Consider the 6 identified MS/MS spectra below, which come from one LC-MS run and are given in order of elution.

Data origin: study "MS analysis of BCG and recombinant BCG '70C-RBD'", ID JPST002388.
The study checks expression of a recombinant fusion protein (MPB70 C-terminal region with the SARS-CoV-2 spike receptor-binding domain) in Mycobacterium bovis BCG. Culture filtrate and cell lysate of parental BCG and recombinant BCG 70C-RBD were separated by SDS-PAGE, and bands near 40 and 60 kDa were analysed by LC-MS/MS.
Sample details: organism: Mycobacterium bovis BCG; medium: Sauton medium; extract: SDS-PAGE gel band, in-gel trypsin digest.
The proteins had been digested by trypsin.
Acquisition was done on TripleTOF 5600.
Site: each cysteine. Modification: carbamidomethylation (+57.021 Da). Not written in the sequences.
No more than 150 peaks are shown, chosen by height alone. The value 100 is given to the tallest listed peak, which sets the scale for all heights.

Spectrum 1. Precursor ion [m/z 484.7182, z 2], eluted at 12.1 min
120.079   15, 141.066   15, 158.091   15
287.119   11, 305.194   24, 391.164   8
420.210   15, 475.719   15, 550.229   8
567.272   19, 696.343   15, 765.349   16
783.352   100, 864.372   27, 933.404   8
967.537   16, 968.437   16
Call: NASEFDSAK
Confidence: probable
Precursor error: -2.9 ppm
Explained intensity: 62%
Bond coverage: 3 of 8
Fragment assignments: [(120.079, "imm F"), (158.091, "a2"), (420.210, "y4"), (475.719, "precursor-H2O(2+)"), (567.272, "y5"), (765.349, "y7-H2O"), (783.352, "y7"), (968.437, "precursor")]

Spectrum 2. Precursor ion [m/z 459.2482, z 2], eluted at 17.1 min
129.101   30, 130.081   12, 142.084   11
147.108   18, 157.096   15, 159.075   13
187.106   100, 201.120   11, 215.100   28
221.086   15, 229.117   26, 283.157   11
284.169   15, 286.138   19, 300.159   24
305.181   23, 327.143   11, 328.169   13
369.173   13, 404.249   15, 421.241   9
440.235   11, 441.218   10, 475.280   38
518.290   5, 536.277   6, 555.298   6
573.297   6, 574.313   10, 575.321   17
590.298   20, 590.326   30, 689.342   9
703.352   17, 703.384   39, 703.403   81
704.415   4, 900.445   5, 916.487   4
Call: DVLDAVSAK
Confidence: secure
Precursor error: -5.1 ppm
Explained intensity: 56%
Bond coverage: 5 of 8
Fragment assignments: [(129.101, "y1-H2O"), (159.075, "SA internal"), (187.106, "a2"), (201.120, "y2-NH3"), (215.100, "b2"), (229.117, "LD internal"), (286.138, "DAV internal"), (305.181, "y3"), (404.249, "y4"), (475.280, "y5"), (573.297, "y6-NH3"), (590.326, "y6"), (703.403, "y7")]

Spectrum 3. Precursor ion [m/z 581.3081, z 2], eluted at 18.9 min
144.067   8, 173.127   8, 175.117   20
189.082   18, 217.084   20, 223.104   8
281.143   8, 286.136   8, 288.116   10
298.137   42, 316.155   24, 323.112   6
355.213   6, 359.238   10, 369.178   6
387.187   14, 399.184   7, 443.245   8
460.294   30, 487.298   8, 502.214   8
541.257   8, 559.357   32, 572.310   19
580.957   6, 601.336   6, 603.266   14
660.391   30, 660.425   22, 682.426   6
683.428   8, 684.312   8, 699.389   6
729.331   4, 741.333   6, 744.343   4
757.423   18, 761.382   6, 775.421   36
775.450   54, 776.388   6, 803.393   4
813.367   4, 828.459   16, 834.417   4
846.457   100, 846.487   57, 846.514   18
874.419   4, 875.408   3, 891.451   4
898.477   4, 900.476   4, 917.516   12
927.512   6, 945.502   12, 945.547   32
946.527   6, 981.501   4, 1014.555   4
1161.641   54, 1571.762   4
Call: DTVADTVTALR
Confidence: secure
Precursor error: -1.8 ppm
Explained intensity: 53%
Bond coverage: 9 of 10
Fragment assignments: [(175.117, "y1"), (217.084, "b2"), (298.137, "b3-H2O"), (316.155, "b3"), (359.238, "y3"), (369.178, "b4-H2O"), (387.187, "b4"), (460.294, "y4"), (502.214, "b5"), (559.357, "y5"), (572.310, "precursor-H2O(2+)"), (603.266, "b6"), (660.391, "y6"), (684.312, "b7-H2O"), (757.423, "y7-H2O"), (775.421, "y7"), (803.393, "b8"), (828.459, "y8-H2O"), (846.457, "y8"), (874.419, "b9"), (927.512, "y9-H2O"), (945.547, "y9")]

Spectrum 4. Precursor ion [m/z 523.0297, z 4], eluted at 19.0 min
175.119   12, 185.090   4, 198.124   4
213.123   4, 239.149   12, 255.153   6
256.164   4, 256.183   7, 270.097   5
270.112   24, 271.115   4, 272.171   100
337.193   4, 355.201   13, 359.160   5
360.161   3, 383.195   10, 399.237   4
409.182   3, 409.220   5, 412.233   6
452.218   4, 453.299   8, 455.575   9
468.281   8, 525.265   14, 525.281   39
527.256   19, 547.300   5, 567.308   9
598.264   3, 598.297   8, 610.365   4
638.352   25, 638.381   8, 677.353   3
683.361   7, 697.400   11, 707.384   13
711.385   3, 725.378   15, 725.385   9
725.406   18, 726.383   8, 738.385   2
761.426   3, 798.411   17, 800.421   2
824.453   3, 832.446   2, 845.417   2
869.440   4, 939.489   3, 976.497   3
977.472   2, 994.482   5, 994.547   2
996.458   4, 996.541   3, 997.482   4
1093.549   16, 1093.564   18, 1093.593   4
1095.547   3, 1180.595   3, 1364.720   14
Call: VRPGDLSPGDLLAPAKDDPR
Confidence: probable
Precursor error: -3.2 ppm
Explained intensity: 49%
Bond coverage: 8 of 19
Fragment assignments: [(175.119, "y1"), (185.090, "SP internal"), (239.149, "b2-NH3"), (272.171, "y2"), (455.575, "y13(3+)"), (525.281, "b5"), (567.308, "PGDLLA internal"), (610.365, "a6"), (638.352, "b6"), (697.400, "a7"), (707.384, "b7-H2O"), (725.385, "b7"), (726.383, "b7+i"), (798.411, "y7"), (869.440, "y8"), (976.497, "b10-H2O"), (977.472, "b10-NH3"), (994.482, "b10"), (1364.720, "y13")]

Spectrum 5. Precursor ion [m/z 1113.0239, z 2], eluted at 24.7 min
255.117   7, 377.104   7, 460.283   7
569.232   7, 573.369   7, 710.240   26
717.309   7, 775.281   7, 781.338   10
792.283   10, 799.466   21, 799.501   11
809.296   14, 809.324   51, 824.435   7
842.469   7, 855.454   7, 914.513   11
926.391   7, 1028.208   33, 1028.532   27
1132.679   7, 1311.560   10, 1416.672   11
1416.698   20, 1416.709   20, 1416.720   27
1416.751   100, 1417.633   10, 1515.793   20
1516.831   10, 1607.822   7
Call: NM[+15.9949]DEGFVPELYDPEILTAR
Confidence: probable
Precursor error: -1.1 ppm
Explained intensity: 49%
Bond coverage: 7 of 18
Fragment assignments: [(377.104, "b3"), (460.283, "y4"), (573.369, "y5"), (710.240, "b6"), (792.283, "b7-NH3"), (799.466, "y7"), (809.324, "b7"), (1311.560, "b11"), (1416.751, "y12"), (1515.793, "y13")]

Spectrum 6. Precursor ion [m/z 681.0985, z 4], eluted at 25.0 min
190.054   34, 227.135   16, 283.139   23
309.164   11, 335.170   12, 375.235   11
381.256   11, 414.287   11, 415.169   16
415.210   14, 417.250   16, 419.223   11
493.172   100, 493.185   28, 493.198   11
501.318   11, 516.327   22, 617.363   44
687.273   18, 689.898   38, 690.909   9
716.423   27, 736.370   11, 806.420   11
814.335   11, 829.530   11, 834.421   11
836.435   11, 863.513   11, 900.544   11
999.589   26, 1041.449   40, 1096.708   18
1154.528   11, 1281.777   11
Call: [+42.0106]-M[+15.9949]LPETNQDEVQPNAPVALVTVEIR
Confidence: probable
Precursor error: -1.5 ppm
Explained intensity: 31%
Bond coverage: 8 of 23
Fragment assignments: [(190.054, "b1"), (283.139, "PNA internal"), (417.250, "y3"), (617.363, "y5"), (689.898, "y13(2+)"), (716.423, "y6"), (829.530, "y7"), (900.544, "y8"), (1281.777, "y12")]